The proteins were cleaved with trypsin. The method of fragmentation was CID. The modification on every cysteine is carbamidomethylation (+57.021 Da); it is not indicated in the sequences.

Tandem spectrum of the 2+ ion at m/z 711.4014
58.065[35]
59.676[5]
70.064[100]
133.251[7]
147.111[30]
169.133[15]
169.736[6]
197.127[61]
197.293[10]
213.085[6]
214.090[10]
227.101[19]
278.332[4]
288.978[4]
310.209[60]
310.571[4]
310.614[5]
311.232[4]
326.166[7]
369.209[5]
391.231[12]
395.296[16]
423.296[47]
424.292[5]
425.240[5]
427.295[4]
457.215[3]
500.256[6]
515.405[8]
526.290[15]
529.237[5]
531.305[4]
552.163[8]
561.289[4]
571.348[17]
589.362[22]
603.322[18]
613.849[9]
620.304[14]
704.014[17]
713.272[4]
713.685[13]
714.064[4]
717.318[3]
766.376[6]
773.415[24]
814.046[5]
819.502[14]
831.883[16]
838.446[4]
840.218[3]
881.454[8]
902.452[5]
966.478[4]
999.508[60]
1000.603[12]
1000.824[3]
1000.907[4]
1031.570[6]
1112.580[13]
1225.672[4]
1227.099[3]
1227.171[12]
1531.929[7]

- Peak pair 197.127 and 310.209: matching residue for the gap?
  The gap equals 113.082 and corresponds to leucine or isoleucine (L/I), which has a residue mass of 113.084.

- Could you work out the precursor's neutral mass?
  It is 1420.788 Da, since (m/z − 1.00728) × 2 gives that value.

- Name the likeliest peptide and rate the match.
  PVLLPEAVPDIMK - 0.99

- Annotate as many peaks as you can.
  y1	147.111
y3	391.231
y7	773.415
y8	902.452
y9	999.508
y9(2+)	500.256
y10	1112.580
y11	1225.672
b2	197.127
b3	310.209
b4	423.296
b8	819.502
b10	1031.570
a2	169.133
a4	395.296
int(PD)	213.085
int(PE)	227.101
int(PDI)	326.166
Imm-P	70.064